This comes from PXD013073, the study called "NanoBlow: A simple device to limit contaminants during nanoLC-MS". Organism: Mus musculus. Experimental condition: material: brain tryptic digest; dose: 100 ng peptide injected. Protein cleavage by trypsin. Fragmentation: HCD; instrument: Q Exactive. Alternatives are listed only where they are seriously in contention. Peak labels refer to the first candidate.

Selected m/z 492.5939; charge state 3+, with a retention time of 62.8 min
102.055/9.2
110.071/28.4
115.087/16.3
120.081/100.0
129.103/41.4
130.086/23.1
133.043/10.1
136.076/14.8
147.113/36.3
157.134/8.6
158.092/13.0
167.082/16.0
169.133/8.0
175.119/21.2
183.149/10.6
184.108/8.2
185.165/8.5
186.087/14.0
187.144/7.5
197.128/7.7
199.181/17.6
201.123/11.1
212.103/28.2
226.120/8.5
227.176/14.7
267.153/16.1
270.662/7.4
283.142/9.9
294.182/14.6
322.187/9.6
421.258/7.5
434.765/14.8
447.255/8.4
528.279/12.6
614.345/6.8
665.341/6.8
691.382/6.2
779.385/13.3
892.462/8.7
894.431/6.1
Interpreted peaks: 147.113 is y1 | 294.182 is y2 | 528.279 is y4 | 665.341 is y5 | 779.385 is y6 | 892.462 is y7 | 212.103 is b2 | 283.142 is b3 | 129.103 is y1-H2O | 130.086 is y1-NH3 | 184.108 is a2 | 158.092 is int. NA-CO | 186.087 is int. NA | 199.181 is int. LL-CO | 227.176 is int. LL | 110.071 is imm(H) | 120.081 is imm(F)
Candidate: PNASTLLNHSFFK - confident
Modified residues: none | Monoisotopic mass: 1474.7569 Da | Precursor mass error: +2.0 ppm | Matched intensity: 62% | Organism: Mus musculus | Residues the ladder does not order: P1-N2, S4-L6, S10-F11